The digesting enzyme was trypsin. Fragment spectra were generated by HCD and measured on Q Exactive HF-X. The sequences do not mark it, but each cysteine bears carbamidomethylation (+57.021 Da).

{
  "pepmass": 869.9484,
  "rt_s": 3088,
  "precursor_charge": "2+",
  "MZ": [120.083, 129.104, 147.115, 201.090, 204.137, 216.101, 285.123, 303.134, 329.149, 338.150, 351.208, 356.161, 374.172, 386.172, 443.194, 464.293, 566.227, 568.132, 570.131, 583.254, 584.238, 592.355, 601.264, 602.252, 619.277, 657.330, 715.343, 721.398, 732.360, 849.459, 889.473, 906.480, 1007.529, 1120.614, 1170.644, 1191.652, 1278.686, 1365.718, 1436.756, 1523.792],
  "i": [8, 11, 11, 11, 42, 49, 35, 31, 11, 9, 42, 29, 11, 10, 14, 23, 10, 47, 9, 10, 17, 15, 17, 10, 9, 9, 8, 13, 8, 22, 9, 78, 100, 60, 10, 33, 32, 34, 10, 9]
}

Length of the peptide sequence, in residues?
Residues: 18.

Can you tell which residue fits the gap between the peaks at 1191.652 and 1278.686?
Observed difference: 87.034. Matching residue: serine (S). Residue mass: 87.032.

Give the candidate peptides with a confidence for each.
TNSASSALTGGAEQLFGK (secure, 99%)

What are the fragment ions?
y10 1007.529, y9 906.480, y11 1120.614, b2 216.101, y2 204.137, y3 351.208, b3-H2O 285.123, y14 1365.718, y12 1191.652, y13 1278.686, b3 303.134, b4-H2O 356.161, y4 464.293, y8 849.459, b7-H2O 601.264, y5 592.355, b5-H2O 443.194, y6 721.398, y1-H2O 129.104, int AE 201.090, b4 374.172, y1 147.115, int AEQ 329.149, b7-NH3 602.252, y15 1436.756, int GAEQ 386.172, y16 1523.792, b7 619.277, immonium F 120.083, b8 732.360

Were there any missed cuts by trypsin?
Missed cleavages: none.

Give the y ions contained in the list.
y1, y2, y3, y4, y5, y6, y8, y9, y10, y11, y12, y13, y14, y15 and y16.

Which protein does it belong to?
Protein-export membrane protein SecG (secG, A0A2R7ZYT2, Carnobacterium divergens), residues 27 to 44; number of other genes with the same peptide: 1.